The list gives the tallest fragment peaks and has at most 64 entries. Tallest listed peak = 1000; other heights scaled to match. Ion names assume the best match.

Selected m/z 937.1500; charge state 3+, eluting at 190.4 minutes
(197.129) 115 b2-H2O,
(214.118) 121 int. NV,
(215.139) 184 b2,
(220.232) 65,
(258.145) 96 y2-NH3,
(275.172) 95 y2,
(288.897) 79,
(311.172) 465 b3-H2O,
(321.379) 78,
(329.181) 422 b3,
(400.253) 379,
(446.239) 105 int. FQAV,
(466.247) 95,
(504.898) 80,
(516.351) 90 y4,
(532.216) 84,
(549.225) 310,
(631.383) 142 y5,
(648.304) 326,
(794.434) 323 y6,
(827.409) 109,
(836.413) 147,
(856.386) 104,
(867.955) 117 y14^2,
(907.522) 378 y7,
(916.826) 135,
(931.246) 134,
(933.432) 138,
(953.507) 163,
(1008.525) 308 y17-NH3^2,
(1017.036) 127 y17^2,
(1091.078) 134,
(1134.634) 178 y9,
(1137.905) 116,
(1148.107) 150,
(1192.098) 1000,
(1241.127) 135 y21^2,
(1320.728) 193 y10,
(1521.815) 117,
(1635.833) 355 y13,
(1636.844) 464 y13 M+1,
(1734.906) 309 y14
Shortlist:
* LTNVSDFQAVVDAEWNILYDKLQK (99%)
Monoisotopic mass: 2808.4334 Da | Matched intensity: 55% | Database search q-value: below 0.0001 | Protein match: T-complex protein 1 subunit eta (cct-7, Q9TZS5) | Position in protein: 255-278 | Species: Caenorhabditis elegans | Observed mass: 2808.428 Da | Order not shown by the fragments: L1-T2, V4-F7, Q8-V10, D12-E14, N16-I17, K21-L22, Q23-K24

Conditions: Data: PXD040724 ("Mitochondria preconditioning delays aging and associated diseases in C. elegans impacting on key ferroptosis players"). The sample was sourced from Caenorhabditis elegans. The sample: material: whole worms; extract: tryptic digest of worm lysate. The proteins had been digested by trypsin. Measured on Q Exactive.